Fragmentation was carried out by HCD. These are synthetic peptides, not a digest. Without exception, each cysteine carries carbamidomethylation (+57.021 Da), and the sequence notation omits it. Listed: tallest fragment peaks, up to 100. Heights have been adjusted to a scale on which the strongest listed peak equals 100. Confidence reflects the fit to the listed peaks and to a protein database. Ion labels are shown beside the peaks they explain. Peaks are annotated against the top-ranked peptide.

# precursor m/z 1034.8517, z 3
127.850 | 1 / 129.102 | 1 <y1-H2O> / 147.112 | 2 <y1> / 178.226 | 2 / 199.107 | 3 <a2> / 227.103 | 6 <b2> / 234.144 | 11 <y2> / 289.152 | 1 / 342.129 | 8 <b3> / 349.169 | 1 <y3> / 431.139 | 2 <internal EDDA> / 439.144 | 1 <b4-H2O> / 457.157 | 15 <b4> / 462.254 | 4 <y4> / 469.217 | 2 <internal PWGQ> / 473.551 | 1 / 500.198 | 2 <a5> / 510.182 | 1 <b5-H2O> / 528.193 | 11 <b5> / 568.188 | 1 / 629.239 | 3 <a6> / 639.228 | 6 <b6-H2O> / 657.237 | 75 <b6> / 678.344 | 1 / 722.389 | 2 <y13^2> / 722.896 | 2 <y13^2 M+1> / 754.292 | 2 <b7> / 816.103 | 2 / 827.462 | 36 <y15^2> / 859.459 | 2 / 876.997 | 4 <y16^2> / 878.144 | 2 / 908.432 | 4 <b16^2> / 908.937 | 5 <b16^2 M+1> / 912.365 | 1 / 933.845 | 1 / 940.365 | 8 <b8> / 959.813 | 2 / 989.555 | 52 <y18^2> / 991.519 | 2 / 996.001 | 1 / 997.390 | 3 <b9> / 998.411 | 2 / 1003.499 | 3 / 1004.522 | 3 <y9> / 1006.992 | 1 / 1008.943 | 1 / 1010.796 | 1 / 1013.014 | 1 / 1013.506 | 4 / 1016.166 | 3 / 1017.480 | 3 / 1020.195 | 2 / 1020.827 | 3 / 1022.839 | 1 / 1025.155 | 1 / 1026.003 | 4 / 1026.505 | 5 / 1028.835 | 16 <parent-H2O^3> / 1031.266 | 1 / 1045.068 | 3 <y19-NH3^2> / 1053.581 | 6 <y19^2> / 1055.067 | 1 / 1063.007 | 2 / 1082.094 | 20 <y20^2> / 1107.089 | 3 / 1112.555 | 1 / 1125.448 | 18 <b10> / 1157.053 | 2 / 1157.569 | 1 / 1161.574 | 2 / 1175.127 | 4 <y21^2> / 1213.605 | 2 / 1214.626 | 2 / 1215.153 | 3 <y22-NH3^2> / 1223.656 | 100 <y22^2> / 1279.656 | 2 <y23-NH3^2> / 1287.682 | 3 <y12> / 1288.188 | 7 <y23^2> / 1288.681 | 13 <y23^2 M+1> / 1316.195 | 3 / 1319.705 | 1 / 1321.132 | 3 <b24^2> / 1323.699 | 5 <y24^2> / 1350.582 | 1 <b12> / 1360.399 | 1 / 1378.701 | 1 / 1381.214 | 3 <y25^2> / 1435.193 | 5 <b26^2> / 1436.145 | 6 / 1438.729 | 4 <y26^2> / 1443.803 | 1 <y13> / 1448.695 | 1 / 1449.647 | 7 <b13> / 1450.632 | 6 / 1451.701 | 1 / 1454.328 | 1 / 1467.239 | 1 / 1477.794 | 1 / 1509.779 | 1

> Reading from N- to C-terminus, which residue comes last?
The residue is lysine (K).

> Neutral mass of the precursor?
A neutral mass of 3101.533 Da follows from (m/z − 1.00728) × 3.

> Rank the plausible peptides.
PEDDAEPWGQPQVPLRPSVNVLTDLDSK [99%]

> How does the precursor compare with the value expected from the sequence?
Calculated m/z: 1034.8508; error: +0.9 ppm.

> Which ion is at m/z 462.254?
m/z 462.254 = y4; the last 4 residues (LDSK), charge 1+.

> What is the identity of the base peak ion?
The ion observed at m/z 1223.656 is y22^2. It represents the last 22 residues (PWGQPQVPLRPSVNVLTDLDSK), charge 2+.